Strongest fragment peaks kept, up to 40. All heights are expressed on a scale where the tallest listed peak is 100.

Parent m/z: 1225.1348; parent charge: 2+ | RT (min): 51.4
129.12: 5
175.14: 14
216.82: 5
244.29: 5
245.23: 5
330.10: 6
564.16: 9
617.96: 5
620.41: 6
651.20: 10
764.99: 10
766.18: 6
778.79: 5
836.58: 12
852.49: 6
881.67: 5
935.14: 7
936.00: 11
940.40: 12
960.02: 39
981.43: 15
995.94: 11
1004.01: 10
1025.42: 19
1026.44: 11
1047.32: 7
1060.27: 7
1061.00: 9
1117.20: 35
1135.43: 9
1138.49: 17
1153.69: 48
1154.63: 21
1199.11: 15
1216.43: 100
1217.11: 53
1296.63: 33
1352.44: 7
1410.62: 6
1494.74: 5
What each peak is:
y1 175.14
b3 330.10
b6 651.20
b14-H2O^2+ 764.99
b8 852.49
b9 981.43
y17^2+ 1004.01
y18^2+ 1061.00
y19^2+ 1117.20
y9 1153.69
y9 M+1 1154.63
precursor-H2O^2+ 1216.43
precursor-NH3^2+ 1217.11
b12 1296.63
Possible peptides:
1. SEILHANSELSDIHIQSMLRR, probability 99%
Mods: none
Formula: C103H173N33O34S
Theoretical neutral mass: 2448.2543 Da
Share of listed intensity explained: 60%
Bonds covered: 8 of 20
Taxon: Xenopus laevis
Measured neutral mass: 2448.255 Da

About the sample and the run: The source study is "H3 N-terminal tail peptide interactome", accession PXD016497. Organism: Xenopus laevis. Experimental condition: material: egg extract; extract: biotinylated H3.3 N-terminal tail peptide pull-down, streptavidin beads. Cleavage enzyme: trypsin. Spectra were recorded on Orbitrap Fusion using HCD fragmentation. Expect fragment mass errors of up to 0.5 m/z.